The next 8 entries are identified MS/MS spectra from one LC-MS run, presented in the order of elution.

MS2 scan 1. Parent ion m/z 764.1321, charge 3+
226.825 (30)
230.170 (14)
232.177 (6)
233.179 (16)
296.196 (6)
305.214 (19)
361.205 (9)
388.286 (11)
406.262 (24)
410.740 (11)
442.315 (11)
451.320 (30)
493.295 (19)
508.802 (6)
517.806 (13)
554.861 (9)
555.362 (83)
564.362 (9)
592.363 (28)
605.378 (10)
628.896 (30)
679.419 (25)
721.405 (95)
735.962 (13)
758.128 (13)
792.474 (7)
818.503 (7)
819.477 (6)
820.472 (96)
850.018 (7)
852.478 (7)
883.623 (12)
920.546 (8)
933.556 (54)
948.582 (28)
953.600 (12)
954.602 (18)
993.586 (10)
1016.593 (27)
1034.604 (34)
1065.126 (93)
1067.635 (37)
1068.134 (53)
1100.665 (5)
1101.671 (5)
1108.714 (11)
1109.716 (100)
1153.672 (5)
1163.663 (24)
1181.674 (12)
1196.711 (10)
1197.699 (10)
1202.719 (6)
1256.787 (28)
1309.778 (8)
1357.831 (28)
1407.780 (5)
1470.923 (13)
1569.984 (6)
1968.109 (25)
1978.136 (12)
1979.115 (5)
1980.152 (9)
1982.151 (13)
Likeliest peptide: [TMTpro]-TSVEVITFPEK[TMTpro]K[TMTpro]
Estimated probability: 99%
Bonds covered: 10 of 11
Neutral mass: 2289.374 Da
Interpreted peaks:
226.825 (30) = ?
230.170 (14) = ?
232.177 (6) = ?
233.179 (16) = ?
296.196 (6) = ?
305.214 (19) = intact tag
361.205 (9) = ?
388.286 (11) = ?
406.262 (24) = b(1)
410.740 (11) = ?
442.315 (11) = y(2)^2+
451.320 (30) = y(1)
493.295 (19) = b(2)
508.802 (6) = ?
517.806 (13) = ?
554.861 (9) = ?
555.362 (83) = y(4)^2+
564.362 (9) = a(3)
592.363 (28) = b(3)
605.378 (10) = ?
628.896 (30) = y(5)^2+
679.419 (25) = y(6)^2+
721.405 (95) = b(4)
735.962 (13) = y(7)^2+
758.128 (13) = p-H2O^3+
792.474 (7) = a(5)
818.503 (7) = ?
819.477 (6) = ?
820.472 (96) = b(5)
850.018 (7) = y(9)^2+
852.478 (7) = ?
883.623 (12) = y(2)
920.546 (8) = b(11)^2+
933.556 (54) = b(6)
948.582 (28) = ?
953.600 (12) = ?
954.602 (18) = ?
993.586 (10) = ?
1016.593 (27) = b(7)-H2O
1034.604 (34) = b(7)
1065.126 (93) = ?
1067.635 (37) = ?
1068.134 (53) = ?
1100.665 (5) = ?
1101.671 (5) = ?
1108.714 (11) = ?
1109.716 (100) = y(4)
1153.672 (5) = a(8)
1163.663 (24) = b(8)-H2O
1181.674 (12) = b(8)
1196.711 (10) = ?
1197.699 (10) = ?
1202.719 (6) = ?
1256.787 (28) = y(5)
1309.778 (8) = ?
1357.831 (28) = y(6)
1407.780 (5) = b(10)
1470.923 (13) = y(7)
1569.984 (6) = y(8)
1968.109 (25) = ?
1978.136 (12) = ?
1979.115 (5) = ?
1980.152 (9) = ?
1982.151 (13) = ?

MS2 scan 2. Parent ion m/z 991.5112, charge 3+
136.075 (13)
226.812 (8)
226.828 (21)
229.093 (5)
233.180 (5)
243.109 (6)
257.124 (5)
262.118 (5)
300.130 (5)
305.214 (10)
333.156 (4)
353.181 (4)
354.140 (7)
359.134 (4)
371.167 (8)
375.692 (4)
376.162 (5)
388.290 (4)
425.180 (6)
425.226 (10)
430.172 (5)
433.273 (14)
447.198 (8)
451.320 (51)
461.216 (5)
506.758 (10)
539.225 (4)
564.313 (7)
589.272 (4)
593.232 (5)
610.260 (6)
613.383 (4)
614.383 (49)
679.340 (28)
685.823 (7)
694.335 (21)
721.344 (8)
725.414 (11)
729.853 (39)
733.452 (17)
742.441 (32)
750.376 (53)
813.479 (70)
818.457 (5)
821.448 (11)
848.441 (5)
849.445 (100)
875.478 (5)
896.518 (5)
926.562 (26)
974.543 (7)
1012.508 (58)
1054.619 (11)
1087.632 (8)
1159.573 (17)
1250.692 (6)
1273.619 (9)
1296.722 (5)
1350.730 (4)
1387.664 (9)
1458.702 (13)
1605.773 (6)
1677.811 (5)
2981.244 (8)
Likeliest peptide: [TMTpro]-QMDAVYFNNAFANQQIAQYK[TMTpro]
Estimated probability: 99%
Bonds covered: 18 of 19
Neutral mass: 2971.512 Da
Interpreted peaks:
136.075 (13) = immonium Y
226.812 (8) = ?
226.828 (21) = ?
229.093 (5) = NN internal
233.180 (5) = ?
243.109 (6) = NQ internal
257.124 (5) = QQ internal
262.118 (5) = FN internal
300.130 (5) = NNA internal
305.214 (10) = intact tag
333.156 (4) = NAF internal
353.181 (4) = ?
354.140 (7) = ?
359.134 (4) = ?
371.167 (8) = NQQ internal
375.692 (4) = ?
376.162 (5) = FNN internal
388.290 (4) = ?
425.180 (6) = YFN internal
425.226 (10) = ?
430.172 (5) = ?
433.273 (14) = b(1)
447.198 (8) = FNNA internal
451.320 (51) = y(1)
461.216 (5) = FANQ internal
506.758 (10) = ?
539.225 (4) = YFNN internal
564.313 (7) = b(2)
589.272 (4) = ?
593.232 (5) = ?
610.260 (6) = ?
613.383 (4) = ?
614.383 (49) = y(2)
679.340 (28) = b(3)
685.823 (7) = ?
694.335 (21) = ?
721.344 (8) = ?
725.414 (11) = y(3)-NH3
729.853 (39) = ?
733.452 (17) = ?
742.441 (32) = y(3)
750.376 (53) = b(4)
813.479 (70) = y(4)
818.457 (5) = ?
821.448 (11) = a(5)
848.441 (5) = ?
849.445 (100) = b(5)
875.478 (5) = ?
896.518 (5) = ?
926.562 (26) = y(5)
974.543 (7) = ?
1012.508 (58) = b(6)
1054.619 (11) = y(6)
1087.632 (8) = ?
1159.573 (17) = b(7)
1250.692 (6) = ?
1273.619 (9) = b(8)
1296.722 (5) = y(8)
1350.730 (4) = y(9)-NH3
1387.664 (9) = b(9)
1458.702 (13) = b(10)
1605.773 (6) = b(11)
1677.811 (5) = ?
2981.244 (8) = ?

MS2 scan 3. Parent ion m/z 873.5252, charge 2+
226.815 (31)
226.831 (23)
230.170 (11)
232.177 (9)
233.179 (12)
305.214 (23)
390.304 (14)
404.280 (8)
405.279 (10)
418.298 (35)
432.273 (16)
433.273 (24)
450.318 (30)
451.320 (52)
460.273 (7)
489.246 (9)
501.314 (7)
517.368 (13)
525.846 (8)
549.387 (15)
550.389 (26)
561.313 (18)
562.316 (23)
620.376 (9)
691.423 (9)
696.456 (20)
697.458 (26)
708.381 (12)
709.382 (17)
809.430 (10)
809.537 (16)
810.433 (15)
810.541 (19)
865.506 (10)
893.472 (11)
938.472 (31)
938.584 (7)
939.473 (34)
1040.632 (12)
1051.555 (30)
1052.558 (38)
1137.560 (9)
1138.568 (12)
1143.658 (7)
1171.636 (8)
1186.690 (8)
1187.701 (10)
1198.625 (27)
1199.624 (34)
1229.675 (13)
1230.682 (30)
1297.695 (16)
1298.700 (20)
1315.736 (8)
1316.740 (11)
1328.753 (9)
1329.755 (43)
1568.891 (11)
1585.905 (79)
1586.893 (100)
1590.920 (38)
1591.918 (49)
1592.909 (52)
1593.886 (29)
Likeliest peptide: [TMTpro]-IVSSVEQVVVLNR
Estimated probability: 90%
Bonds covered: 4 of 12
Neutral mass: 1745.036 Da
Interpreted peaks:
226.815 (31) = ?
226.831 (23) = ?
230.170 (11) = ?
232.177 (9) = ?
233.179 (12) = ?
305.214 (23) = intact tag
390.304 (14) = a(1)
404.280 (8) = ?
405.279 (10) = ?
418.298 (35) = b(1)
432.273 (16) = ?
433.273 (24) = ?
450.318 (30) = ?
451.320 (52) = ?
460.273 (7) = ?
489.246 (9) = ?
501.314 (7) = y(4)
517.368 (13) = b(2)
525.846 (8) = ?
549.387 (15) = ?
550.389 (26) = ?
561.313 (18) = ?
562.316 (23) = ?
620.376 (9) = ?
691.423 (9) = b(4)
696.456 (20) = ?
697.458 (26) = ?
708.381 (12) = ?
709.382 (17) = ?
809.430 (10) = ?
809.537 (16) = ?
810.433 (15) = ?
810.541 (19) = ?
865.506 (10) = ?
893.472 (11) = ?
938.472 (31) = ?
938.584 (7) = ?
939.473 (34) = ?
1040.632 (12) = ?
1051.555 (30) = ?
1052.558 (38) = ?
1137.560 (9) = ?
1138.568 (12) = ?
1143.658 (7) = ?
1171.636 (8) = ?
1186.690 (8) = ?
1187.701 (10) = ?
1198.625 (27) = ?
1199.624 (34) = ?
1229.675 (13) = y(11)
1230.682 (30) = ?
1297.695 (16) = ?
1298.700 (20) = ?
1315.736 (8) = ?
1316.740 (11) = ?
1328.753 (9) = y(12)
1329.755 (43) = ?
1568.891 (11) = ?
1585.905 (79) = ?
1586.893 (100) = ?
1590.920 (38) = ?
1591.918 (49) = ?
1592.909 (52) = ?
1593.886 (29) = ?

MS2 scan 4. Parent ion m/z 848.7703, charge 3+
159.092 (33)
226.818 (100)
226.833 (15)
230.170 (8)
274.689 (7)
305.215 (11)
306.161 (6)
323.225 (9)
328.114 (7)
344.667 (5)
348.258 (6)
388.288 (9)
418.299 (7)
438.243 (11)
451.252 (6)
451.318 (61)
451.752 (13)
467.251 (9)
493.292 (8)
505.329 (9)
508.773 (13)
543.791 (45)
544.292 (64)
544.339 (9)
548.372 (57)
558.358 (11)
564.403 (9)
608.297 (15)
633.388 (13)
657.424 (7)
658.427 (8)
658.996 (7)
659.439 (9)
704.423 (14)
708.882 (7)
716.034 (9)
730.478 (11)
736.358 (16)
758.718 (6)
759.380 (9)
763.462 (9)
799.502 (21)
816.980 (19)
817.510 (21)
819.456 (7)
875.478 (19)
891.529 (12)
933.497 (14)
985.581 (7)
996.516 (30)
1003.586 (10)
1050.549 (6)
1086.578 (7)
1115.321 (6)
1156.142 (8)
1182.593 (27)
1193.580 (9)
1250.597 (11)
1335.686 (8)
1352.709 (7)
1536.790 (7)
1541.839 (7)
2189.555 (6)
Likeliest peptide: [TMTpro]-LLAGASWMAEYGDPDDPK[TMTpro]
Estimated probability: 90%
Bonds covered: 8 of 17
Neutral mass: 2543.289 Da
Interpreted peaks:
159.092 (33) = immonium W
226.818 (100) = ?
226.833 (15) = ?
230.170 (8) = ?
274.689 (7) = y(2)^2+
305.215 (11) = intact tag
306.161 (6) = ?
323.225 (9) = ?
328.114 (7) = DPD internal
344.667 (5) = ?
348.258 (6) = ?
388.288 (9) = ?
418.299 (7) = b(1)
438.243 (11) = y(5)^2+
451.252 (6) = ?
451.318 (61) = y(1)
451.752 (13) = ?
467.251 (9) = ?
493.292 (8) = ?
505.329 (9) = ?
508.773 (13) = ?
543.791 (45) = ?
544.292 (64) = ?
544.339 (9) = ?
548.372 (57) = y(2)
558.358 (11) = ?
564.403 (9) = ?
608.297 (15) = ?
633.388 (13) = ?
657.424 (7) = ?
658.427 (8) = ?
658.996 (7) = ?
659.439 (9) = b(4)
704.423 (14) = ?
708.882 (7) = ?
716.034 (9) = ?
730.478 (11) = b(5)
736.358 (16) = ?
758.718 (6) = ?
759.380 (9) = ?
763.462 (9) = ?
799.502 (21) = b(6)-H2O
816.980 (19) = ?
817.510 (21) = b(6)
819.456 (7) = ?
875.478 (19) = y(5)
891.529 (12) = ?
933.497 (14) = ?
985.581 (7) = b(7)-H2O
996.516 (30) = ?
1003.586 (10) = b(7)
1050.549 (6) = ?
1086.578 (7) = ?
1115.321 (6) = ?
1156.142 (8) = ?
1182.593 (27) = ?
1193.580 (9) = ?
1250.597 (11) = ?
1335.686 (8) = ?
1352.709 (7) = ?
1536.790 (7) = b(12)-H2O
1541.839 (7) = ?
2189.555 (6) = ?

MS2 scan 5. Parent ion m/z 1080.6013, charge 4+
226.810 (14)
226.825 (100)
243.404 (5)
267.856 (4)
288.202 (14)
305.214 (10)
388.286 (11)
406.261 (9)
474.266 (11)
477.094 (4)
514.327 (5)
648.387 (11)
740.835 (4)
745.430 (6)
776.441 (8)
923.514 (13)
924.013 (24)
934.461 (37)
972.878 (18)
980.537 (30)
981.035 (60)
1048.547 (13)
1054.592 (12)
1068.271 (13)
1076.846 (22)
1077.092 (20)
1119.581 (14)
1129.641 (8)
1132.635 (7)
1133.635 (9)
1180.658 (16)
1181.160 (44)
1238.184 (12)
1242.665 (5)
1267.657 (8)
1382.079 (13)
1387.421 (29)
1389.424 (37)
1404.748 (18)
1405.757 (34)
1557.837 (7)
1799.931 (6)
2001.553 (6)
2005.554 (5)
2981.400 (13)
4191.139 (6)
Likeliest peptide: [TMTpro]-TLEQEVDFFK[TMTpro]NPPTVEK[TMTpro]PFIIPAYEGEIR
Estimated probability: 90%
Bonds covered: 10 of 28
Neutral mass: 4318.376 Da
Interpreted peaks:
226.810 (14) = ?
226.825 (100) = ?
243.404 (5) = ?
267.856 (4) = ?
288.202 (14) = y(2)
305.214 (10) = intact tag
388.286 (11) = ?
406.261 (9) = b(1)
474.266 (11) = y(4)
477.094 (4) = ?
514.327 (5) = ?
648.387 (11) = b(3)
740.835 (4) = ?
745.430 (6) = ?
776.441 (8) = b(4)
923.514 (13) = b(10)^2+
924.013 (24) = b(10)^2+ isotope
934.461 (37) = y(8)
972.878 (18) = ?
980.537 (30) = b(11)^2+
981.035 (60) = b(11)^2+ isotope
1048.547 (13) = ?
1054.592 (12) = ?
1068.271 (13) = ?
1076.846 (22) = ?
1077.092 (20) = ?
1119.581 (14) = b(7)
1129.641 (8) = ?
1132.635 (7) = ?
1133.635 (9) = ?
1180.658 (16) = y(18)^2+
1181.160 (44) = y(18)^2+ isotope
1238.184 (12) = ?
1242.665 (5) = ?
1267.657 (8) = ?
1382.079 (13) = ?
1387.421 (29) = ?
1389.424 (37) = ?
1404.748 (18) = y(12)
1405.757 (34) = ?
1557.837 (7) = ?
1799.931 (6) = ?
2001.553 (6) = ?
2005.554 (5) = ?
2981.400 (13) = ?
4191.139 (6) = ?

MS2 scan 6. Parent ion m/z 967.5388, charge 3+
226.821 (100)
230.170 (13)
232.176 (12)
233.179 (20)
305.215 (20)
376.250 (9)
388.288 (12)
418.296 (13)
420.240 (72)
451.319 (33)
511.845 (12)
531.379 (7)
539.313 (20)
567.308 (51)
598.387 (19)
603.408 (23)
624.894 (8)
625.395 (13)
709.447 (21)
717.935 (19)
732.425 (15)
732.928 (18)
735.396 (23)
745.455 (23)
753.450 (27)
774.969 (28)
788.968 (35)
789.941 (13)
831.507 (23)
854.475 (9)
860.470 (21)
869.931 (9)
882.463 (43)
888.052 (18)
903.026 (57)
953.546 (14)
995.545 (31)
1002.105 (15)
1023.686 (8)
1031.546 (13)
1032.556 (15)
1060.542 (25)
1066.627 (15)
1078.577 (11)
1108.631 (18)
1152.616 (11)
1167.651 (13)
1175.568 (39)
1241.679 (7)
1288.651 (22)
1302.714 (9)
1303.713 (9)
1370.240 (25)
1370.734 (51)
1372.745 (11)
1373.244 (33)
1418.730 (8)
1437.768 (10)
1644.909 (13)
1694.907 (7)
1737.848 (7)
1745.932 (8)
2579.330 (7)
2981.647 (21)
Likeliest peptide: [TMTpro]-DFPAFIIVDDK[TMTpro]GNDFFK[TMTpro]
Estimated probability: 99%
Bonds covered: 12 of 16
Neutral mass: 2899.595 Da
Interpreted peaks:
226.821 (100) = ?
230.170 (13) = ?
232.176 (12) = ?
233.179 (20) = ?
305.215 (20) = intact tag
376.250 (9) = ?
388.288 (12) = ?
418.296 (13) = ?
420.240 (72) = b(1)
451.319 (33) = y(1)
511.845 (12) = ?
531.379 (7) = ?
539.313 (20) = a(2)
567.308 (51) = b(2)
598.387 (19) = y(2)
603.408 (23) = ?
624.894 (8) = ?
625.395 (13) = ?
709.447 (21) = ?
717.935 (19) = ?
732.425 (15) = y(7)^2+
732.928 (18) = y(7)^2+ isotope
735.396 (23) = b(4)
745.455 (23) = y(3)
753.450 (27) = ?
774.969 (28) = ?
788.968 (35) = ?
789.941 (13) = y(8)^2+
831.507 (23) = ?
854.475 (9) = a(5)
860.470 (21) = ?
869.931 (9) = ?
882.463 (43) = b(5)
888.052 (18) = ?
903.026 (57) = ?
953.546 (14) = ?
995.545 (31) = b(6)
1002.105 (15) = ?
1023.686 (8) = ?
1031.546 (13) = y(6)
1032.556 (15) = y(6) isotope
1060.542 (25) = ?
1066.627 (15) = ?
1078.577 (11) = b(14)^2+
1108.631 (18) = b(7)
1152.616 (11) = ?
1167.651 (13) = y(15)^2+
1175.568 (39) = ?
1241.679 (7) = ?
1288.651 (22) = ?
1302.714 (9) = ?
1303.713 (9) = ?
1370.240 (25) = ?
1370.734 (51) = ?
1372.745 (11) = ?
1373.244 (33) = ?
1418.730 (8) = ?
1437.768 (10) = ?
1644.909 (13) = ?
1694.907 (7) = ?
1737.848 (7) = ?
1745.932 (8) = ?
2579.330 (7) = ?
2981.647 (21) = ?
Probable second peptide in the scan: [TMTpro]-LLLEK[TMTpro]PDMLLLDEPTNHLDAESVAWLER, charge 4, m/z 968.03; its peaks: b(2) 531.38, y(9) 1060.54, y(10) 1175.57, y(11) 1288.65, y(15) 1737.85

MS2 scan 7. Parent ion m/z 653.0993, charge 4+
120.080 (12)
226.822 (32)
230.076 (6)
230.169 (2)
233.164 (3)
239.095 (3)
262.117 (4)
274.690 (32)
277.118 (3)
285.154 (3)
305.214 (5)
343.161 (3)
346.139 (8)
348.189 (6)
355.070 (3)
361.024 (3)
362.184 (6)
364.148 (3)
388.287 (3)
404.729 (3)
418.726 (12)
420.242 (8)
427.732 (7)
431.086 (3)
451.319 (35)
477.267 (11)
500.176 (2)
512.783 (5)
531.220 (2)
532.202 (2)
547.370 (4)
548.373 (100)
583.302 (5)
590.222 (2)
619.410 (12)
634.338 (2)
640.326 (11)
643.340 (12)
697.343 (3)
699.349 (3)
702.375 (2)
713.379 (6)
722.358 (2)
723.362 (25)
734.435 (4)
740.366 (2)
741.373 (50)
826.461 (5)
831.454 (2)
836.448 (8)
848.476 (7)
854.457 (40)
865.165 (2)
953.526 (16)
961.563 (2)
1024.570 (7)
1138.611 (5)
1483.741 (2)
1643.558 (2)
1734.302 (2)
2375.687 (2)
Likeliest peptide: [TMTpro]-DYGTIVANFESFINDAPK[TMTpro]
Estimated probability: 99%
Bonds covered: 14 of 17
Neutral mass: 2608.368 Da
Interpreted peaks:
120.080 (12) = immonium F
226.822 (32) = ?
230.076 (6) = ND internal
230.169 (2) = ?
233.164 (3) = ?
239.095 (3) = ?
262.117 (4) = NF internal
274.690 (32) = y(2)^2+
277.118 (3) = FE internal
285.154 (3) = VAN internal
305.214 (5) = intact tag
343.161 (3) = IND internal
346.139 (8) = FES-H2O internal
348.189 (6) = SFI internal
355.070 (3) = ?
361.024 (3) = ?
362.184 (6) = ?
364.148 (3) = FES internal
388.287 (3) = ?
404.729 (3) = ?
418.726 (12) = ?
420.242 (8) = b(1)
427.732 (7) = ?
431.086 (3) = ?
451.319 (35) = y(1)
477.267 (11) = ?
500.176 (2) = ?
512.783 (5) = ?
531.220 (2) = ?
532.202 (2) = ?
547.370 (4) = ?
548.373 (100) = y(2)
583.302 (5) = b(2)
590.222 (2) = ?
619.410 (12) = y(3)
634.338 (2) = ?
640.326 (11) = b(3)
643.340 (12) = ?
697.343 (3) = ?
699.349 (3) = ?
702.375 (2) = ?
713.379 (6) = a(4)
722.358 (2) = ?
723.362 (25) = b(4)-H2O
734.435 (4) = y(4)
740.366 (2) = ?
741.373 (50) = b(4)
826.461 (5) = a(5)
831.454 (2) = y(5)-NH3
836.448 (8) = b(5)-H2O
848.476 (7) = y(5)
854.457 (40) = b(5)
865.165 (2) = ?
953.526 (16) = b(6)
961.563 (2) = y(6)
1024.570 (7) = b(7)
1138.611 (5) = b(8)
1483.741 (2) = b(11)-H2O
1643.558 (2) = ?
1734.302 (2) = ?
2375.687 (2) = ?

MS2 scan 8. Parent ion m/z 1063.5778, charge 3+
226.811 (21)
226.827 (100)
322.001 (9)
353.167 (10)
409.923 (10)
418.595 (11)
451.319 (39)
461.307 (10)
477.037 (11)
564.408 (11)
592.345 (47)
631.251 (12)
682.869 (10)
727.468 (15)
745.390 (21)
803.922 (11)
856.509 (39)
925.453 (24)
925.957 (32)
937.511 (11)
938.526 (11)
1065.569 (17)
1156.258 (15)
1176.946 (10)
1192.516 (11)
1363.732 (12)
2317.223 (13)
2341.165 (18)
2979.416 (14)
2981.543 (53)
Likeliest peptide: [TMTpro]-GVMPTFQGQLNENELSALVEYIK[TMTpro]
Estimated probability: 90%
Bonds covered: 9 of 22
Neutral mass: 3187.712 Da
Interpreted peaks:
226.811 (21) = ?
226.827 (100) = ?
322.001 (9) = ?
353.167 (10) = ?
409.923 (10) = ?
418.595 (11) = ?
451.319 (39) = y(1)
461.307 (10) = b(2)
477.037 (11) = ?
564.408 (11) = y(2)
592.345 (47) = b(3)
631.251 (12) = ?
682.869 (10) = ?
727.468 (15) = y(3)
745.390 (21) = ?
803.922 (11) = ?
856.509 (39) = y(4)
925.453 (24) = ?
925.957 (32) = ?
937.511 (11) = b(6)
938.526 (11) = ?
1065.569 (17) = b(7)
1156.258 (15) = ?
1176.946 (10) = ?
1192.516 (11) = ?
1363.732 (12) = b(10)
2317.223 (13) = ?
2341.165 (18) = ?
2979.416 (14) = ?
2981.543 (53) = ?

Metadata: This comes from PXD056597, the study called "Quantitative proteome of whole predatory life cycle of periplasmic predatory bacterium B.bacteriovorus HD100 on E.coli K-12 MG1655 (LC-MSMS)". Biological source: Bdellovibrio bacteriovorus HD100. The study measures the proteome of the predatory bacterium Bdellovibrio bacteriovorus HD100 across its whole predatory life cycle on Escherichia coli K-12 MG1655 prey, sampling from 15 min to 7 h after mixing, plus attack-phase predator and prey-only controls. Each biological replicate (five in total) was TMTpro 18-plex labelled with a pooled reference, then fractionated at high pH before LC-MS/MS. Conditions of this sample: strain: HD100 and K-12 MG1655; material: cell pellet; genotype: wild type; medium: Ca/HEPES buffer. The proteins were cleaved with trypsin. Measured on Orbitrap Fusion Lumos.